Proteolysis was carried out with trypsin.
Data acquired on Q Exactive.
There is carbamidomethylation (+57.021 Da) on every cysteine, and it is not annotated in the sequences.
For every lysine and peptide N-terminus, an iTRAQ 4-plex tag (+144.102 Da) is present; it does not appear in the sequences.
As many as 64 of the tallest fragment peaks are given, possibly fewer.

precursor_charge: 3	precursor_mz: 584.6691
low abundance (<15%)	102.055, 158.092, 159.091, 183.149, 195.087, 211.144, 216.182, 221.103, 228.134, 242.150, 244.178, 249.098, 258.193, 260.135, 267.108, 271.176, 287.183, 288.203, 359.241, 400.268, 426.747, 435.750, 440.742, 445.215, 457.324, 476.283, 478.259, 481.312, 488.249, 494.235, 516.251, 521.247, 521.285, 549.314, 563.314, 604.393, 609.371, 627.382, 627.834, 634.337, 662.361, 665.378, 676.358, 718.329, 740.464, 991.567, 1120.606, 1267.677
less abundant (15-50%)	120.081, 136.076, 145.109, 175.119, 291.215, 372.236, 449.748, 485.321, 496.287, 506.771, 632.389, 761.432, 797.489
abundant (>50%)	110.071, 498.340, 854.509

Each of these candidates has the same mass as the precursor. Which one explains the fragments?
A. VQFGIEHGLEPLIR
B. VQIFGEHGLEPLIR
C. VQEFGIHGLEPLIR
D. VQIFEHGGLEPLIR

D. Matched fragment ions of the b and y series: 13 for A, 18 for B, 13 for C and 23 for D.

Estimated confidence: very strong, 99%
What each peak is:
102.055  immonium E
110.071  immonium H
120.081  immonium F
145.109  intact tag
158.092  y1-NH3
175.119  y1
183.149  internal-PL-CO
195.087  internal-HG
211.144  internal-PL
216.182  a1
228.134  internal-GGL
242.150  internal-QI
244.178  b1
249.098  internal-EH-H2O
267.108  internal-EH
271.176  y2-NH3
288.203  y2
372.236  b2
440.742  b6-H2O^2
449.748  b6^2
457.324  a3
478.259  b7^2
481.312  y4-NH3
485.321  b3
496.287  y9^2
498.340  y4
506.771  b8^2
563.314  b9^2
604.393  a4
609.371  y5-H2O
627.382  y5
627.834  b10^2
632.389  b4
634.337  y11^2
676.358  b11^2
740.464  y6
761.432  b5
797.489  y7
854.509  y8
991.567  y9
1120.606  y10
1267.677  y11